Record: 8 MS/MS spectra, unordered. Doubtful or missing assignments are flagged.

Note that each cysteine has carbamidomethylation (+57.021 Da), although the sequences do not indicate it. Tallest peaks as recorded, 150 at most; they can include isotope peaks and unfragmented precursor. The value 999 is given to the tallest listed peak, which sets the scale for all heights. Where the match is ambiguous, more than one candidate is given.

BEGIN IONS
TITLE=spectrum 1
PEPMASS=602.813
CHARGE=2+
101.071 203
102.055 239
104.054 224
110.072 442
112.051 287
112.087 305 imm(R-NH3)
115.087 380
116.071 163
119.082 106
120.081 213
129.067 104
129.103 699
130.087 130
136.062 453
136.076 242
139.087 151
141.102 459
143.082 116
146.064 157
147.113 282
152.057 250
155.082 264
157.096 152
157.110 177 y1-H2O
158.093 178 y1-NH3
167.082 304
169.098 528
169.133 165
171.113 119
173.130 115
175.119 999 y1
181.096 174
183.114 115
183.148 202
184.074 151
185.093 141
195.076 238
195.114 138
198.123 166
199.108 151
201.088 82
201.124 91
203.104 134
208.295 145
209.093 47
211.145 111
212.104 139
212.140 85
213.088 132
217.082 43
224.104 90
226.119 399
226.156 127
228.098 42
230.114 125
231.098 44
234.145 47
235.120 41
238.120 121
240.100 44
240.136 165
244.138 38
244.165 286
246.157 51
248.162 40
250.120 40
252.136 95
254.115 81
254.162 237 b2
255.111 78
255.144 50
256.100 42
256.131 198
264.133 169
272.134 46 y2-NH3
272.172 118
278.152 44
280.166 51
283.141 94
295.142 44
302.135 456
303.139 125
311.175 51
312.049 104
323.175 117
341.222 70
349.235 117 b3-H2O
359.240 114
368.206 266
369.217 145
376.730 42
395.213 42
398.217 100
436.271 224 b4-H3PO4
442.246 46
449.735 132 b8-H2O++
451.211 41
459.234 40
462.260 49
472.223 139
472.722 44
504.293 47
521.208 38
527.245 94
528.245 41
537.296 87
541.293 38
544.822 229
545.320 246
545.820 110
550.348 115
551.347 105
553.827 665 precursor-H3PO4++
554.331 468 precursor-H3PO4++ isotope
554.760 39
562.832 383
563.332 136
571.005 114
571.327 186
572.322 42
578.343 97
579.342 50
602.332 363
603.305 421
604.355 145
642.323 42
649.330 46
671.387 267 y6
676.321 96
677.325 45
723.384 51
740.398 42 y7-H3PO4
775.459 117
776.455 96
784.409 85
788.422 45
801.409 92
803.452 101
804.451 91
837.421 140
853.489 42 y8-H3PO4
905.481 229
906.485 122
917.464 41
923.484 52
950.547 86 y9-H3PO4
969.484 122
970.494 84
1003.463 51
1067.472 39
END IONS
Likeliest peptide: RPLS[Phospho]PIATNR (confidence 90%)
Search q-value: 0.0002

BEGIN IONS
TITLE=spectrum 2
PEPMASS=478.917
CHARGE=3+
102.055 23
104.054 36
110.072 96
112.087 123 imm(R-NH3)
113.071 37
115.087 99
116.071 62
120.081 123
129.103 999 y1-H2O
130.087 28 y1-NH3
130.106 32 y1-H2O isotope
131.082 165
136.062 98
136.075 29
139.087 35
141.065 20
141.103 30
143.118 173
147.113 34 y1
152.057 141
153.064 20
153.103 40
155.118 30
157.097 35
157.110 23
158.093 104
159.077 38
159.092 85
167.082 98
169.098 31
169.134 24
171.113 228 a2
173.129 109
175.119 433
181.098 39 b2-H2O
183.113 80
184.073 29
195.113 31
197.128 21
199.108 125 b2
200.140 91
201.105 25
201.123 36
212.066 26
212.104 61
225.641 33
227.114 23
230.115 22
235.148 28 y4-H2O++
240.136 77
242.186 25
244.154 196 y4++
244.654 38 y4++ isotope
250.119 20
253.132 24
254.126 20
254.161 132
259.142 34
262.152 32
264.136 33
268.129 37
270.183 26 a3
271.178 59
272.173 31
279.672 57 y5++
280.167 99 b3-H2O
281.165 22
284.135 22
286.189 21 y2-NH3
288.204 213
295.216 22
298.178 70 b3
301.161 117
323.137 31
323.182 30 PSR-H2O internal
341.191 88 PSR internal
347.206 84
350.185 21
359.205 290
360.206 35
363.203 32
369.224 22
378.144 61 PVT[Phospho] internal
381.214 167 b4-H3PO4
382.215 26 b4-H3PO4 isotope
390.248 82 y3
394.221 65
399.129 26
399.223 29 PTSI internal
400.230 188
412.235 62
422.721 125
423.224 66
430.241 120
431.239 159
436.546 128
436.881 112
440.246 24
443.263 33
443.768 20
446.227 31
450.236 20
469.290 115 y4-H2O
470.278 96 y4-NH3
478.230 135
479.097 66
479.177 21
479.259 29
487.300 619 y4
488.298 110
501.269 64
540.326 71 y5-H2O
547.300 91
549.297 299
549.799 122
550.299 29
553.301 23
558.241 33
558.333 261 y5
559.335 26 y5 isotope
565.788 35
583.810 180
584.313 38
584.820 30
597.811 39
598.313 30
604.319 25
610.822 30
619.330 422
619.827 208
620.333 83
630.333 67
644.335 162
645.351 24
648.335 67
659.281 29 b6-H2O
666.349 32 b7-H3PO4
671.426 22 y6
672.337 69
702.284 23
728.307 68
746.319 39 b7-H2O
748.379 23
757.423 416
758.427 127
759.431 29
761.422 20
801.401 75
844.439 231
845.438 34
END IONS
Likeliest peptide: TPVT[Phospho]PTSIAPSRK (confidence 60%); or T[Phospho]PVTPTSIAPSRK (confidence 20%); or TPVTPT[Phospho]SIAPSRK (confidence 15%); or TPVTPTS[Phospho]IAPSRK (confidence 5%)

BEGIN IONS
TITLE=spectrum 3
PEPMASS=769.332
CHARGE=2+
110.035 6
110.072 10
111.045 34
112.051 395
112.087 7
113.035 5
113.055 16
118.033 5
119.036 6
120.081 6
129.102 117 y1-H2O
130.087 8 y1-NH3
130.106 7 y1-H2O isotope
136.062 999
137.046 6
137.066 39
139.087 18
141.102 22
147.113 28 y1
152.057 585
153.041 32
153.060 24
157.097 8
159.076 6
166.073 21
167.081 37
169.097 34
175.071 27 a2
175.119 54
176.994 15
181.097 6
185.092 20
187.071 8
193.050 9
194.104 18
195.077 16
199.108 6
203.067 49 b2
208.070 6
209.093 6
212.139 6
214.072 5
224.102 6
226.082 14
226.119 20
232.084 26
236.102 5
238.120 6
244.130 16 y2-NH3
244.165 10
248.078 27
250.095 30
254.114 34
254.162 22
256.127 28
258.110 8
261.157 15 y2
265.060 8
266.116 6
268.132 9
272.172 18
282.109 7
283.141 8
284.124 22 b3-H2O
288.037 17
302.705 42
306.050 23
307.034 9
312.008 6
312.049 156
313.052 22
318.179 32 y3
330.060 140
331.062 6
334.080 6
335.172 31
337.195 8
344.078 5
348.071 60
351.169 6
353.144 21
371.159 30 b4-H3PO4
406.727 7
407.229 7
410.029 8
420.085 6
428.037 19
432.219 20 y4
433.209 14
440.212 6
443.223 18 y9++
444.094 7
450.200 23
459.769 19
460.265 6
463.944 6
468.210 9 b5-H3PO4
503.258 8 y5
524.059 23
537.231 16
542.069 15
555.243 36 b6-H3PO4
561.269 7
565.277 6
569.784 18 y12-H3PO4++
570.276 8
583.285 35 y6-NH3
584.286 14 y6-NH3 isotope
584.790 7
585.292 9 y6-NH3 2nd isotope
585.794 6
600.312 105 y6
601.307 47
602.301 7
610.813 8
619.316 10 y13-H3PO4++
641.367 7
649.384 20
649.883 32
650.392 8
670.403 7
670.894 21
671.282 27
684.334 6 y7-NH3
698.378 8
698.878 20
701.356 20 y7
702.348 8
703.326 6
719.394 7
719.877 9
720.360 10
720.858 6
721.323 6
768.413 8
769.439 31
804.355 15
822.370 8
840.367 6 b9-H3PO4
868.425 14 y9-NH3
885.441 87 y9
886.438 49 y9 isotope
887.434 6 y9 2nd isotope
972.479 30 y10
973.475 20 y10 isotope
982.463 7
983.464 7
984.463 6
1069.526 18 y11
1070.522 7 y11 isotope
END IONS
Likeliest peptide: DSVS[Phospho]PSPSTPANGNK (confidence 99%)
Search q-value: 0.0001

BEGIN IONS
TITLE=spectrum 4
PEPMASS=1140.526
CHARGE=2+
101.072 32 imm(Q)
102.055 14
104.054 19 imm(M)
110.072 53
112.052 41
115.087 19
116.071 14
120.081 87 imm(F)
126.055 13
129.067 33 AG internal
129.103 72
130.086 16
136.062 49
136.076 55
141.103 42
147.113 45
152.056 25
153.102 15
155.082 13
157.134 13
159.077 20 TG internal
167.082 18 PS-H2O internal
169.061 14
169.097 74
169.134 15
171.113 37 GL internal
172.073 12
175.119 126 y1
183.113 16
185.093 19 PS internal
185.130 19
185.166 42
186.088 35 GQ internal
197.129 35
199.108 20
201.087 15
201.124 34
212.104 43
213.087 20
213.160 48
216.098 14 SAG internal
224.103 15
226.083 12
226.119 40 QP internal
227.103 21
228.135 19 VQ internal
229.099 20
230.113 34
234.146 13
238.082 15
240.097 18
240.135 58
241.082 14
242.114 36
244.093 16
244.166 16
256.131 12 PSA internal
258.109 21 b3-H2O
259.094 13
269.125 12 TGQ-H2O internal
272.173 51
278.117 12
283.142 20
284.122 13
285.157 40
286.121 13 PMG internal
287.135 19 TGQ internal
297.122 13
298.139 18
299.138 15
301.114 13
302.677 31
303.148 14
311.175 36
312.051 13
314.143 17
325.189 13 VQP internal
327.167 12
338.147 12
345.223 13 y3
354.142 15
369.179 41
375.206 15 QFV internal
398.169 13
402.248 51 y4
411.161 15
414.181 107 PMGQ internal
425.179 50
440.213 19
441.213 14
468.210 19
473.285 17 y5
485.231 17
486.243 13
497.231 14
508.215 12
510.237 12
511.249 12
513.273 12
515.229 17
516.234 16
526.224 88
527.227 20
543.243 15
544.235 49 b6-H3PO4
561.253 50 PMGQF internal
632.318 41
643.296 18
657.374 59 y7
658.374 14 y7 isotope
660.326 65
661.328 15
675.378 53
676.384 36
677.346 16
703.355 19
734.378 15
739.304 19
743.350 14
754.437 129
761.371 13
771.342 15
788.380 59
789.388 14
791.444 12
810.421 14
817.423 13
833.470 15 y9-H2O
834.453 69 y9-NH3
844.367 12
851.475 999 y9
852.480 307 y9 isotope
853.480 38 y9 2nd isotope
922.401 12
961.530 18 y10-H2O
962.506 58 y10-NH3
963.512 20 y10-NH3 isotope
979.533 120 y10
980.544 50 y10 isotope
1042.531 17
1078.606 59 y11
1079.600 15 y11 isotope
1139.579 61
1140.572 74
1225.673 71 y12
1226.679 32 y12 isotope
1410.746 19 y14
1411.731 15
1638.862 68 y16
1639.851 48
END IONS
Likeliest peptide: SSTGQT[Phospho]PMGQFVQPPPSAGGLR (confidence 75%); or S[Phospho]STGQTPMGQFVQPPPSAGGLR (confidence 10%); or none of these (confidence 15%)

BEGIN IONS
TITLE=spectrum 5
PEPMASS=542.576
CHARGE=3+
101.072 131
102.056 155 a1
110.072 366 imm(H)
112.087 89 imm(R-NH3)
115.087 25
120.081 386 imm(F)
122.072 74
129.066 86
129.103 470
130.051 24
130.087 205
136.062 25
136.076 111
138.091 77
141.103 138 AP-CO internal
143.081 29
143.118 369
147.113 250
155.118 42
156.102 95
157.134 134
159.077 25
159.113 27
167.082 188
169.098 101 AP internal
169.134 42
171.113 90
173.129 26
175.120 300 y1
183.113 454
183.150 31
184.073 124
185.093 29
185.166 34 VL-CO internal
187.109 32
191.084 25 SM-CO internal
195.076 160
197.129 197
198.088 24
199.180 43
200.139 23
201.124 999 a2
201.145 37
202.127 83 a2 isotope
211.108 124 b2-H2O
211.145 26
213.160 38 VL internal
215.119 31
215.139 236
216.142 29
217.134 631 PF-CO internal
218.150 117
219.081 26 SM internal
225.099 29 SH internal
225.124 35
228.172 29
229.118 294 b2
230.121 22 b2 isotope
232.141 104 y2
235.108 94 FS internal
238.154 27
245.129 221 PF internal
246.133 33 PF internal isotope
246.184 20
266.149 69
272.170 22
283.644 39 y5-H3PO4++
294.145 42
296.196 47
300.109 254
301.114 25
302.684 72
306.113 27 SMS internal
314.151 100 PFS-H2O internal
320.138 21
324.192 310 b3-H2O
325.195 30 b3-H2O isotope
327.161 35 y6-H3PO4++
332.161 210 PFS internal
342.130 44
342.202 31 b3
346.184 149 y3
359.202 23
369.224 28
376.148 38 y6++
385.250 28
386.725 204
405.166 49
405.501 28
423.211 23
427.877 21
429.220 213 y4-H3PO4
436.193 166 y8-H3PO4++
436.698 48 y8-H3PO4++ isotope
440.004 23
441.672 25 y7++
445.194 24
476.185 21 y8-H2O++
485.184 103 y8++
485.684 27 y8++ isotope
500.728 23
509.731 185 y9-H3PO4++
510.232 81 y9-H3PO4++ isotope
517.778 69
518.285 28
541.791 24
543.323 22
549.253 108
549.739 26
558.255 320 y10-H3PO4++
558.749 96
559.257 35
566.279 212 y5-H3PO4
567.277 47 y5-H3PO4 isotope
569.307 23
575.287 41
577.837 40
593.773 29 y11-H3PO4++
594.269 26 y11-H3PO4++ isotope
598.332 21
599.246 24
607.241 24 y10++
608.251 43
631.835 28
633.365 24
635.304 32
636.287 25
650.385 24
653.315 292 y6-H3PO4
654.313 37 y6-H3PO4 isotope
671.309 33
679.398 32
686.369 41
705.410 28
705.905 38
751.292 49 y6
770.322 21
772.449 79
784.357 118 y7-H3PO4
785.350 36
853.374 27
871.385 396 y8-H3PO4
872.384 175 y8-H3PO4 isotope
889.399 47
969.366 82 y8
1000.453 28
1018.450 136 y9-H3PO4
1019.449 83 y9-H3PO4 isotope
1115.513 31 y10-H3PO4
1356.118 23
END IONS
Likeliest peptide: EVLAPFSMSHT[Phospho]NGR (confidence 98%)

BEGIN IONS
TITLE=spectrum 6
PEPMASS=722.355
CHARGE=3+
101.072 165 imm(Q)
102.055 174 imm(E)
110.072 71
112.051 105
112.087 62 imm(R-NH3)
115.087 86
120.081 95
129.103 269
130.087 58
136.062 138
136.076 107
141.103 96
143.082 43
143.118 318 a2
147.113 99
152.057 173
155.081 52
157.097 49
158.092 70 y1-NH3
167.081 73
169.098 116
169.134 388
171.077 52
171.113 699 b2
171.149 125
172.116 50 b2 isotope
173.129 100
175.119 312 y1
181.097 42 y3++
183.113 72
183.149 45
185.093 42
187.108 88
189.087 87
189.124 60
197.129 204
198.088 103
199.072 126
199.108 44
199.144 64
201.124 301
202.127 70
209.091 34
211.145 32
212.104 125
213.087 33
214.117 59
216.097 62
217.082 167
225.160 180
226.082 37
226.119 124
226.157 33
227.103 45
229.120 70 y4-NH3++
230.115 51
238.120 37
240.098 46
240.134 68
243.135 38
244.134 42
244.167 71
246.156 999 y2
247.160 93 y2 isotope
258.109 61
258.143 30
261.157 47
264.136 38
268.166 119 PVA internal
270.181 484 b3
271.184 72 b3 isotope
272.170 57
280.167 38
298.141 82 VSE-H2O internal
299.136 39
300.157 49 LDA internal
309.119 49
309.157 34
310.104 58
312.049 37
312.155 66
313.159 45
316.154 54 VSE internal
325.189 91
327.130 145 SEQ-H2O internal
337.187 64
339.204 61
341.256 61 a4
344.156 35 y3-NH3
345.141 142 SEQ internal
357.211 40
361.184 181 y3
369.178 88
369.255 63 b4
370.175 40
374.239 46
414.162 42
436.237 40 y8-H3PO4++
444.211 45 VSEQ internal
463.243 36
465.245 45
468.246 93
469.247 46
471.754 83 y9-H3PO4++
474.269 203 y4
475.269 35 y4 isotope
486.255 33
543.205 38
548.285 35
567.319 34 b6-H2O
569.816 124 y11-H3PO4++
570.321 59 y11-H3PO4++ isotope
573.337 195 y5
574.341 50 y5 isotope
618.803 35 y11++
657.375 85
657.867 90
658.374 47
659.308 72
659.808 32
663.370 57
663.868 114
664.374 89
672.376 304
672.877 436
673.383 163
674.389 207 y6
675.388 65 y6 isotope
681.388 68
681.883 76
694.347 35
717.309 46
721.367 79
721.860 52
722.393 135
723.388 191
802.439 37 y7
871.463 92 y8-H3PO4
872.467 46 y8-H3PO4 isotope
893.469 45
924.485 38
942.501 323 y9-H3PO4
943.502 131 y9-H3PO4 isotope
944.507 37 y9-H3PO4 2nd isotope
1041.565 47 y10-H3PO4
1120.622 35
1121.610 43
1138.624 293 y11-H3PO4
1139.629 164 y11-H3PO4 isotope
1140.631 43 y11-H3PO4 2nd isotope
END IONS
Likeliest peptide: VAVVSEQSEPVAS[Phospho]QTVLDAR (confidence 98%)
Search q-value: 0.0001

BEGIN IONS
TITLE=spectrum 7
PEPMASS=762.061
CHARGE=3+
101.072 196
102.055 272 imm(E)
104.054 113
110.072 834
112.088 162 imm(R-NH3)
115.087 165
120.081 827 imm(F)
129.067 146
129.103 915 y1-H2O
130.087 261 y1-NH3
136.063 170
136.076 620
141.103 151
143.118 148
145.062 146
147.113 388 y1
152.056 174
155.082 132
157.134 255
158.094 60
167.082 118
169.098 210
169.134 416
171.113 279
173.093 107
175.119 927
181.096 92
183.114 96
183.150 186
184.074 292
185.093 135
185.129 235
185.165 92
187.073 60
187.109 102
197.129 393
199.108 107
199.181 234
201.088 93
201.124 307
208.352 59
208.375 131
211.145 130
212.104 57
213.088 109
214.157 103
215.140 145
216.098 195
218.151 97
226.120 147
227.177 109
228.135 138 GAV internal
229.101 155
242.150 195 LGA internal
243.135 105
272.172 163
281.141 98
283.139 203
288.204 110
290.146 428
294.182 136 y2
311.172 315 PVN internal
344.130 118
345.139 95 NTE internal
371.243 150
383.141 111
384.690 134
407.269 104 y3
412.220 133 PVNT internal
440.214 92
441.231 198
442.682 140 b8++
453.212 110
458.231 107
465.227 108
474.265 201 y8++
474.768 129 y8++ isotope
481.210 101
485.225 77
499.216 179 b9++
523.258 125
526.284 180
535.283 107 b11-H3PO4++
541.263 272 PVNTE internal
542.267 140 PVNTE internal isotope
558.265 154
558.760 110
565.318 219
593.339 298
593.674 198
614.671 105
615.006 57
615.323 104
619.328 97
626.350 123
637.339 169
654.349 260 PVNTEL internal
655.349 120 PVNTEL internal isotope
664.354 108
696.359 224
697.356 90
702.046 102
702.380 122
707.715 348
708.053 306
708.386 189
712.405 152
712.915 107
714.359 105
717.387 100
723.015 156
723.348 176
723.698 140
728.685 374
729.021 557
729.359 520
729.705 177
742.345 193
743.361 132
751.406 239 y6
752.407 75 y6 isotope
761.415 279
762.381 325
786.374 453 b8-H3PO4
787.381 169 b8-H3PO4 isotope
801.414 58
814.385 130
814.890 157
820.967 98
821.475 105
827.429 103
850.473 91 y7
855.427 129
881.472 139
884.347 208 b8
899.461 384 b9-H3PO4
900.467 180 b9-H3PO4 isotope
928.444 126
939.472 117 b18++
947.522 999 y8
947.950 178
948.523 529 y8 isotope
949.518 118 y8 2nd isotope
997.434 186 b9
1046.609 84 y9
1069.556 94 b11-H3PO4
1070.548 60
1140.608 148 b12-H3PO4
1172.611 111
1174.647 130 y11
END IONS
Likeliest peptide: T[Phospho]SRGTTAELLGAVPVNTELFK (confidence 30%); or TSRGT[Phospho]TAELLGAVPVNTELFK (confidence 25%); or TS[Phospho]RGTTAELLGAVPVNTELFK (confidence 25%); or TSRGTT[Phospho]AELLGAVPVNTELFK (confidence 15%)

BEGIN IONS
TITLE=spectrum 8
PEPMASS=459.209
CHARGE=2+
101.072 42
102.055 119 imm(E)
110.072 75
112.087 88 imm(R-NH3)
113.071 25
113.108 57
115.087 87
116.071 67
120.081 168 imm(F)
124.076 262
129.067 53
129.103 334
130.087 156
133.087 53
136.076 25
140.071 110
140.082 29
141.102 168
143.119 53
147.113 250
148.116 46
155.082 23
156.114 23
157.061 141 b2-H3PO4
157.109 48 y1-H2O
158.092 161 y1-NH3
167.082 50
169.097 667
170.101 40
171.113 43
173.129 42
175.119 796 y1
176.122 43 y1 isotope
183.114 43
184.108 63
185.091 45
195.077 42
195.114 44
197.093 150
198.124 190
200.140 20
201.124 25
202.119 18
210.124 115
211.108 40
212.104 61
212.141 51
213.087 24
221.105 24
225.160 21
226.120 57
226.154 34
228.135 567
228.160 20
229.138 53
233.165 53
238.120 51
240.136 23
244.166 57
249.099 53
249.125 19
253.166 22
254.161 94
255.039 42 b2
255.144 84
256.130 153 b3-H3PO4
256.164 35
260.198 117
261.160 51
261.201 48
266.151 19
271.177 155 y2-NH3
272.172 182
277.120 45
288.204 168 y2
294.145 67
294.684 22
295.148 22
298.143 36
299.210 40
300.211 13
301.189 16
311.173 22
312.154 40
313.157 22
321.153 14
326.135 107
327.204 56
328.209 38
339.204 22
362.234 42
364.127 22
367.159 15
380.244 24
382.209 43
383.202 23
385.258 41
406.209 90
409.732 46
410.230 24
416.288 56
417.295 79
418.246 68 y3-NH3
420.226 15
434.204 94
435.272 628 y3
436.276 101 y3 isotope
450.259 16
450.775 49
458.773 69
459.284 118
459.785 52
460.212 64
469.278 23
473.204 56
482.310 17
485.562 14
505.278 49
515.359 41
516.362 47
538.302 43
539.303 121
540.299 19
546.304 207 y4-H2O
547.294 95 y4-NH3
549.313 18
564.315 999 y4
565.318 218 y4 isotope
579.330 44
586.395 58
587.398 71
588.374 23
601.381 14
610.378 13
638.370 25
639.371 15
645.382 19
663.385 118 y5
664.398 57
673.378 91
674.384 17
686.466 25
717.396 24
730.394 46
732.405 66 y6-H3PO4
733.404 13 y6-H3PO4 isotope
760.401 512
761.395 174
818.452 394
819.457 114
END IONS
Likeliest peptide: SS[Phospho]VEFLR (confidence 85%); or S[Phospho]SVEFLR (confidence 15%)

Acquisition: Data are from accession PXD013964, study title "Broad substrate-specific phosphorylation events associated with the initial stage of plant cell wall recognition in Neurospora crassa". The sample analysed here came from Neurospora crassa. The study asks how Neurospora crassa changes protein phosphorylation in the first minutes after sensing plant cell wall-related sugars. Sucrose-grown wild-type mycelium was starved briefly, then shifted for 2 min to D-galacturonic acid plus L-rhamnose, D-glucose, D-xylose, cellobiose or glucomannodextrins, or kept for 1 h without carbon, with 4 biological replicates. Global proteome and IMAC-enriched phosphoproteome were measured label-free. Digested with trypsin. Measured on Q Exactive.